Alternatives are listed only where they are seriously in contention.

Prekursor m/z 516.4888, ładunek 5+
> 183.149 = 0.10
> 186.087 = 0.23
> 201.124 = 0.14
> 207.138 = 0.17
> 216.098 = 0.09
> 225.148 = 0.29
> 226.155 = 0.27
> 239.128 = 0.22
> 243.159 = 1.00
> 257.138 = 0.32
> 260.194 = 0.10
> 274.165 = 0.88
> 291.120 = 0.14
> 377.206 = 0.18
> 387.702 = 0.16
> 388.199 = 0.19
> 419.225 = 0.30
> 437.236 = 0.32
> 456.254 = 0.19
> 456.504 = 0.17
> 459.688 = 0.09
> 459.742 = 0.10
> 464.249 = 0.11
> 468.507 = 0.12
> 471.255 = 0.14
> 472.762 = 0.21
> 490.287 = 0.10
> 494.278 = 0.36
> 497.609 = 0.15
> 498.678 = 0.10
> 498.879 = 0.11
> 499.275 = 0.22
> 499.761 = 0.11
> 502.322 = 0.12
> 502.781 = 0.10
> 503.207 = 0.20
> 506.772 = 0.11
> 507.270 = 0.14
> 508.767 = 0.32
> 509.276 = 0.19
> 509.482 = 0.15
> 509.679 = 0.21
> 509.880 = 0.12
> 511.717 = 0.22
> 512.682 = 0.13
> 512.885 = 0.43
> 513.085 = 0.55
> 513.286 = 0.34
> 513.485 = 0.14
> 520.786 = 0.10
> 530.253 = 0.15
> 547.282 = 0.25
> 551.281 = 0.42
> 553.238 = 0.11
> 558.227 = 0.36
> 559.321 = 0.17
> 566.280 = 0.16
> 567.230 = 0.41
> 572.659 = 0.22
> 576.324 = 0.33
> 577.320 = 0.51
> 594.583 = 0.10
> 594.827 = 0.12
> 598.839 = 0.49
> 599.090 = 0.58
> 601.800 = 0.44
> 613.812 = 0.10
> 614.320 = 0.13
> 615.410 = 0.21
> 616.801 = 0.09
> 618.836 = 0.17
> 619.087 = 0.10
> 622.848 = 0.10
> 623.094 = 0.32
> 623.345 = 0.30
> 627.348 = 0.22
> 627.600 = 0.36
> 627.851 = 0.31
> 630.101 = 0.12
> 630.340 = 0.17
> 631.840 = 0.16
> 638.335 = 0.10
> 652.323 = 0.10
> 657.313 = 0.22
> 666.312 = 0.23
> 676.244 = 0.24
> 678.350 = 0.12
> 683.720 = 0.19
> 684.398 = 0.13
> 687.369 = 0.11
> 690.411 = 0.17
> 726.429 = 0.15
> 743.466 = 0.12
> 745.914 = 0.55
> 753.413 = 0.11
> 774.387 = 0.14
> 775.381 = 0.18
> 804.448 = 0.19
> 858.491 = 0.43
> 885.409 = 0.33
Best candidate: ANTNKPHVPKPIEPLHNLSLTEK isolated at M+1, very likely, 85%
Modified residues: none | Formula: C115H189N33O34 | Calculated monoisotopic mass: 2576.4075 Da | Explained intensity: 24% | Bond coverage: 12 of 22 | From protein: Zinc finger and BTB domain-containing protein 21 (ZBTB21, Q9ULJ3) | Organism: Homo sapiens | Measured neutral mass: 2577.408 Da (M+1 peak) | Order not fixed by the main ion series: A1-N2, T3-N4, P6-V8, P9-K10, P11-E13, P14-L15, T21-K23
Fragment ions: b2 186.087; y3 377.206; y8^2+ 471.255; y4 490.287; y13^3+ 497.609; parent-18^5+ 512.682; parent-17^5+ 512.885; parent-17^5+ isotope 513.085; parent-17^5+ 2nd isotope 513.286; parent-17^5+ 3rd isotope 513.485; y15^3+ 572.659; y10^2+ 576.324; y5 577.320; y11-18^2+ 631.840; y18^3+ 683.720; y6 690.411; y19^3+ 726.429; y13^2+ 745.914; b14-18^2+ 753.413; y7 804.448; y15^2+ 858.491

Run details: Biological source: Homo sapiens. Sample conditions: strain: U2OS; treatment: hydroxyurea; time: 24 h; extract: His10-SUMO-2 conjugate purification (denaturing). The protease used was trypsin. Peptide fragmentation: HCD.